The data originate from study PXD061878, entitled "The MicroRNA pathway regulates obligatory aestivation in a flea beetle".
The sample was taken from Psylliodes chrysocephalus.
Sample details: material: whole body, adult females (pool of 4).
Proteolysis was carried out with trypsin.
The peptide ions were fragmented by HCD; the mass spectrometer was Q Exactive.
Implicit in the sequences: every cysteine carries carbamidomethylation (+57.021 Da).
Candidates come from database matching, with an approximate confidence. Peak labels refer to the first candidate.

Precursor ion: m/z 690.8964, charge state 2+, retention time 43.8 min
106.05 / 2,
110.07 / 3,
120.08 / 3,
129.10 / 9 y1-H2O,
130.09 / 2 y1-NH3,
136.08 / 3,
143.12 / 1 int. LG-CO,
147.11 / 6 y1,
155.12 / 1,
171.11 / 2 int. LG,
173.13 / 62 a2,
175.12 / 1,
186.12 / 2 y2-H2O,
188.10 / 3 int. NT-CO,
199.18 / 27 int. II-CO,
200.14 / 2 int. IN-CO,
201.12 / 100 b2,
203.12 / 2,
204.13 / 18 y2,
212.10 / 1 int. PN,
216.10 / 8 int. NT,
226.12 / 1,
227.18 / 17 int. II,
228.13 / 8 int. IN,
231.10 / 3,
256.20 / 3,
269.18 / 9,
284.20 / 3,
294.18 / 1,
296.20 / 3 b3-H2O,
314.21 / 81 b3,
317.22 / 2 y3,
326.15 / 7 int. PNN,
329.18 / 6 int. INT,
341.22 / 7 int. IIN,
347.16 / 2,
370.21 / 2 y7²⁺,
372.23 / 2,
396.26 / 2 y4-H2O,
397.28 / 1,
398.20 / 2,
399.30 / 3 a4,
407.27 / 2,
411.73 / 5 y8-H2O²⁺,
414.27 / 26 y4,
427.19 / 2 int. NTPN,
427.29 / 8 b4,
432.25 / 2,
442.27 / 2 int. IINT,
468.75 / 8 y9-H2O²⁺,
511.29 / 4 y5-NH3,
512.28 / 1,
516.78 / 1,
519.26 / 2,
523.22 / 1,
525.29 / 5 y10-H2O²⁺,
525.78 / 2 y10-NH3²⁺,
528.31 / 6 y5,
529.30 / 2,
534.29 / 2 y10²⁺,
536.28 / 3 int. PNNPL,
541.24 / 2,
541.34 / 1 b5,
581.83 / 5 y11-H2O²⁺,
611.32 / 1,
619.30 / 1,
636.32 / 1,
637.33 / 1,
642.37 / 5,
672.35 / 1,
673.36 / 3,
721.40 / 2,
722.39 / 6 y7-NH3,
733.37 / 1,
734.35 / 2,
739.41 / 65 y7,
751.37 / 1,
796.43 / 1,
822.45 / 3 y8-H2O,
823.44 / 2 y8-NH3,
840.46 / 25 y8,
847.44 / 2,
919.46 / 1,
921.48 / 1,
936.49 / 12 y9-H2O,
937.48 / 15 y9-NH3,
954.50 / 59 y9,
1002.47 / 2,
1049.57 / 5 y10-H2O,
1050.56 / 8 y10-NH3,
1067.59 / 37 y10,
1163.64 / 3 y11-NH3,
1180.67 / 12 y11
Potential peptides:
1. SIIINTPNNPLGK	99%
Theoretical neutral mass: 1379.7773 Da
Taxon: Psylliodes chrysocephalus
Neutral mass: 1379.778 Da